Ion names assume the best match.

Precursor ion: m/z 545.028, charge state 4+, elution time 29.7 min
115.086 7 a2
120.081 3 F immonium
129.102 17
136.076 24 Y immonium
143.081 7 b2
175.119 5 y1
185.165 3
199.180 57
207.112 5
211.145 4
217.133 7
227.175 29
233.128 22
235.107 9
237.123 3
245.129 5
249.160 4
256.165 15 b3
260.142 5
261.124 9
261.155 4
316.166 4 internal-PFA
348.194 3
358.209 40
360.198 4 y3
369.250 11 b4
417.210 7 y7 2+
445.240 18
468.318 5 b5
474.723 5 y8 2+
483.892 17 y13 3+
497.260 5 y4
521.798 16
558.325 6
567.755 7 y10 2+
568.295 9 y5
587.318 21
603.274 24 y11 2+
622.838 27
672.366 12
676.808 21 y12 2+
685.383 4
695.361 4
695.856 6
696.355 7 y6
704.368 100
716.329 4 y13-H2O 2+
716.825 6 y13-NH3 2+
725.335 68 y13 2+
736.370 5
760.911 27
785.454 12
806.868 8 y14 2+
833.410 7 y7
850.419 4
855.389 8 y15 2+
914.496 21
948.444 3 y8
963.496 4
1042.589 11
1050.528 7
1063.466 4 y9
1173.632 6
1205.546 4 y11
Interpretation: AALLVPYPFAADDHQAHNAR [very high]
PTMs: none | Formula: C98H145N29O28 | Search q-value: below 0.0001 | Species: Akkermansia muciniphila | Neutral mass: 2176.083 Da | Residues the ladder does not order: N18-A19
Looks chimeric with: ILYAMKELNLSPGGK (3+), giving 227.175 b2, 261.155 y3, 358.209 y4, 445.240 y5, 558.325 y6, 672.366 y7, 785.454 y8, 914.496 y9, 1042.589 y10, 1173.632 y11

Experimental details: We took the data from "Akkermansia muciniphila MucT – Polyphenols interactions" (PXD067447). The sample was taken from Akkermansia muciniphila ATCC BAA-835. Sample details: strain: MucT (ATCC BAA-835); material: cells; medium: basal medium; treatment: vehicle control; time: 12 h. The digestion used trypsin. Recorded with HCD fragmentation (instrument: Orbitrap Exploris 480).